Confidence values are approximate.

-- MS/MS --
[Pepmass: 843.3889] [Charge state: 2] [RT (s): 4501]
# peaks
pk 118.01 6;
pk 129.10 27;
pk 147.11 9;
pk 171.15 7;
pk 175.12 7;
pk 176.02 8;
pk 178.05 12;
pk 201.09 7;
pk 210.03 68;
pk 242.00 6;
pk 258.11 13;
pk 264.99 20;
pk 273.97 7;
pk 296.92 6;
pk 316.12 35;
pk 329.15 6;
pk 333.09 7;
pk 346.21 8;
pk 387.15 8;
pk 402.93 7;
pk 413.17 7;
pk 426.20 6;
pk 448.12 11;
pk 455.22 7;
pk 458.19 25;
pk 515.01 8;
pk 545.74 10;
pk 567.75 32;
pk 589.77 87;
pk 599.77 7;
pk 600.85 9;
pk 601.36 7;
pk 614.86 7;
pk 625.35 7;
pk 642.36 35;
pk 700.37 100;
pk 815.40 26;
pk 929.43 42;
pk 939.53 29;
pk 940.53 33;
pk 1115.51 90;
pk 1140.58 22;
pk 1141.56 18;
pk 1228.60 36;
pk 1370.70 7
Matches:
- AEDAALWNDPQEAQK 99%
Mods: none; Molecular formula: C72H108N20O27; Monoisotopic mass: 1684.7693 Da; Explained intensity: 47%; Backbone bonds with an ion: 10 of 14
Annotated peaks: 147.11 = y1; 346.21 = y3; 700.37 = y6; 815.40 = y7; 929.43 = y8; 1115.51 = y9; 1228.60 = y10; 1370.70 = y12; 201.09 = b2; 316.12 = b3; 387.15 = b4; 458.19 = b5; 129.10 = y1-18; 258.11 = internal-QE; 329.15 = internal-QEA; 426.20 = internal-PQEA

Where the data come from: Proteins were digested with trypsin. Recorded on Q Exactive.